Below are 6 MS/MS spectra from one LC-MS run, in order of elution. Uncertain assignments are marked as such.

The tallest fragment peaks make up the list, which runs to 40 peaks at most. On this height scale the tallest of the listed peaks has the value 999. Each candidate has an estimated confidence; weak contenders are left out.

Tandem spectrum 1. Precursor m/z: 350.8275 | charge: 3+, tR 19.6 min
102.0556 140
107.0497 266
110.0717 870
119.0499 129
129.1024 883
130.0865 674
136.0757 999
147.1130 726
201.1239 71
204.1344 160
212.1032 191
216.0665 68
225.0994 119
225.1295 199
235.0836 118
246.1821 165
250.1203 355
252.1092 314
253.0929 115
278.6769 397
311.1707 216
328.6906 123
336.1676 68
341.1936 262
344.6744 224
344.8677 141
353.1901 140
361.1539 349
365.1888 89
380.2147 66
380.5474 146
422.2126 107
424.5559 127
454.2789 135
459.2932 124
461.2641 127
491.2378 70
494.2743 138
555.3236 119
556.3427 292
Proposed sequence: NHLGSYECK
Reliability: firm, 99%
Molecular formula: C44H67N13O15S
Bond coverage: 5 of 8
Protein match: Splicing factor 3A subunit 2 (Sf3a2, Q62203)
Organism: Mus musculus
Annotated peaks:
102.0556  E immonium
110.0717  H immonium
129.1024  y1-H2O
130.0865  y1-NH3
136.0757  Y immonium
147.1130  y1
235.0836  b2-NH3
250.1203  y2
252.1092  b2
361.1539  y3-H2O
365.1888  b3
422.2126  b4
491.2378  b5-H2O

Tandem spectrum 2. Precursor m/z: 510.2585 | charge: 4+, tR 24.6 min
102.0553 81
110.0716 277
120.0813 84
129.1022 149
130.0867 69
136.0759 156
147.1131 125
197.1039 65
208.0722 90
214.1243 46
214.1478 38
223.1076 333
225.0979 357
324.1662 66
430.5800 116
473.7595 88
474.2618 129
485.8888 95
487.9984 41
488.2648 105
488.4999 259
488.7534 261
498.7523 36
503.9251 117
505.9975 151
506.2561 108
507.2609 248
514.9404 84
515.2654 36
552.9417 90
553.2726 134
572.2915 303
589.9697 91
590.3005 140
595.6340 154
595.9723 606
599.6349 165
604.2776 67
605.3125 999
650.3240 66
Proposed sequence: SHVFRFNHPEQARQER
Reliability: tentative, 60%
Competing matches: another sequence or form (tentative, 40%)
Annotated peaks:
102.0553  E immonium
110.0716  H immonium
120.0813  F immonium
197.1039  a2
225.0979  b2
324.1662  b3
488.4999  y15^4+
488.7534  y15^4+ isotope
498.7523  y8-NH3^2+
505.9975  precursor-NH3^4+
507.2609  y8^2+
553.2726  b9-NH3^2+
572.2915  y13^3+
605.3125  y14^3+

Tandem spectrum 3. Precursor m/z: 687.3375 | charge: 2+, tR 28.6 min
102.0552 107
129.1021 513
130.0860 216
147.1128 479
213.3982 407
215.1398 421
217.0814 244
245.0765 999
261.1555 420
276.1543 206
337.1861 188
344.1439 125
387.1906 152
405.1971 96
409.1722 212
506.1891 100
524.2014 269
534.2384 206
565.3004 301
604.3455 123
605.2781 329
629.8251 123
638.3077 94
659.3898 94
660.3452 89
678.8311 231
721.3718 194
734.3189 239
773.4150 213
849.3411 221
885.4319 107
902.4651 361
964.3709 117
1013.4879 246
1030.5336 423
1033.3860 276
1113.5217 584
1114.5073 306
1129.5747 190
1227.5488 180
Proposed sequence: DEVQELRQDNK
Reliability: firm, 99%
Molecular formula: C55H92N18O23
Bond coverage: 8 of 10
Protein match: Rho guanine nucleotide exchange factor 7 (Arhgef7, Q9ES28)
Organism: Mus musculus
Annotated peaks:
102.0552  E immonium
129.1021  y1-H2O
130.0860  y1-NH3
147.1128  y1
217.0814  a2
245.0765  b2
261.1555  y2
344.1439  b3
565.3004  y9^2+
605.2781  b10-H2O^2+
629.8251  y10^2+
660.3452  y5
678.8311  precursor-NH3^2+
773.4150  y6
885.4319  y7-NH3
902.4651  y7
1013.4879  y8-NH3
1030.5336  y8
1113.5217  b9
1129.5747  y9
1227.5488  b10

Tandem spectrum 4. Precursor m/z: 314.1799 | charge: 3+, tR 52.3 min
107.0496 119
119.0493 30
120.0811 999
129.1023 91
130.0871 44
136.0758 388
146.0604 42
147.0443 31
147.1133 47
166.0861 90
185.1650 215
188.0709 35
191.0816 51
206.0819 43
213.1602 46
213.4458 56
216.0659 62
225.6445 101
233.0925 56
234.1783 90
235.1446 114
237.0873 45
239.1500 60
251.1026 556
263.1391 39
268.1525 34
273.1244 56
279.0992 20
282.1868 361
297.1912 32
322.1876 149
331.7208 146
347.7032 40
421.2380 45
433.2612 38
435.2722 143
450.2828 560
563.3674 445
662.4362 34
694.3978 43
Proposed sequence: DYVLFRK
Reliability: firm, 99%
Molecular formula: C45H69N11O11
Bond coverage: 4 of 6
Protein match: THUMP domain-containing protein 1 (Thumpd1, Q99J36)
Organism: Mus musculus
Annotated peaks:
120.0811  F immonium
129.1023  y1-H2O
130.0871  y1-NH3
136.0758  Y immonium
147.1133  y1
185.1650  internal-VL-CO
213.1602  internal-VL
225.6445  y3^2+
235.1446  internal-YV-CO
251.1026  a2
263.1391  internal-YV
279.0992  b2
282.1868  y4^2+
331.7208  y5^2+
433.2612  y3-NH3
450.2828  y3
563.3674  y4
662.4362  y5

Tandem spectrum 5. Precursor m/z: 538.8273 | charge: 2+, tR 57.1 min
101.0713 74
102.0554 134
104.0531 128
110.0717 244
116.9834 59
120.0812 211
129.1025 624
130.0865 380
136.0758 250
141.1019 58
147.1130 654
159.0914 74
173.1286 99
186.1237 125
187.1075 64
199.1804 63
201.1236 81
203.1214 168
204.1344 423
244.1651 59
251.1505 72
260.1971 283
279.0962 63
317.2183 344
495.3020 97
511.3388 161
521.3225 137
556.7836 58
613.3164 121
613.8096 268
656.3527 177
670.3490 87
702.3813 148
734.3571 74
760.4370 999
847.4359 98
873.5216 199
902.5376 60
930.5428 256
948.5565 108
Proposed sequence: LLRVYDLGK
Reliability: good, 90%
Molecular formula: C50H85N13O13
Bond coverage: 3 of 8
Protein match: Splicing factor 3B subunit 3 (Sf3b3, Q921M3)
Organism: Mus musculus
Annotated peaks:
129.1025  y1-H2O
130.0865  y1-NH3
136.0758  Y immonium
147.1130  y1
186.1237  y2-H2O
187.1075  y2-NH3
199.1804  a2
204.1344  y2
279.0962  internal-YD
317.2183  y3
760.4370  b6
873.5216  b7
930.5428  b8

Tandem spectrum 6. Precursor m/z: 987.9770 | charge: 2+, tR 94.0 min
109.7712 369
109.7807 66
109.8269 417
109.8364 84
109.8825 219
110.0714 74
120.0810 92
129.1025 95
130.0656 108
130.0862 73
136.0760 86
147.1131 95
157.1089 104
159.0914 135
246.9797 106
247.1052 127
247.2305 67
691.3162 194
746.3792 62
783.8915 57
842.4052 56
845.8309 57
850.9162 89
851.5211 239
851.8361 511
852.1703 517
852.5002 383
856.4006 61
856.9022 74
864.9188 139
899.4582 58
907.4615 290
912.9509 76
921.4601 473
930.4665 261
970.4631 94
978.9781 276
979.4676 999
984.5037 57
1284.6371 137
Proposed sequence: RQGYGEGFRWLSQYID
Reliability: tentative, 60%
Competing matches: another sequence or form (tentative, 40%)
Annotated peaks:
120.0810  F immonium
136.0760  Y immonium
159.0914  W immonium
691.3162  b6
856.4006  b14-NH3^2+
856.9022  b14-NH3^2+ isotope
864.9188  b14^2+
912.9509  b15-NH3^2+
921.4601  b15^2+
978.9781  precursor-H2O^2+
979.4676  precursor-NH3^2+
1284.6371  y10

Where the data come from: Source organism: Mus musculus. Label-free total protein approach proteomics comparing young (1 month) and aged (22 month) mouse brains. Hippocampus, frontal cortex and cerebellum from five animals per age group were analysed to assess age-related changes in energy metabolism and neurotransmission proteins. Digestion of the proteins employed trypsin. Data were collected with HCD fragmentation on Q Exactive HF.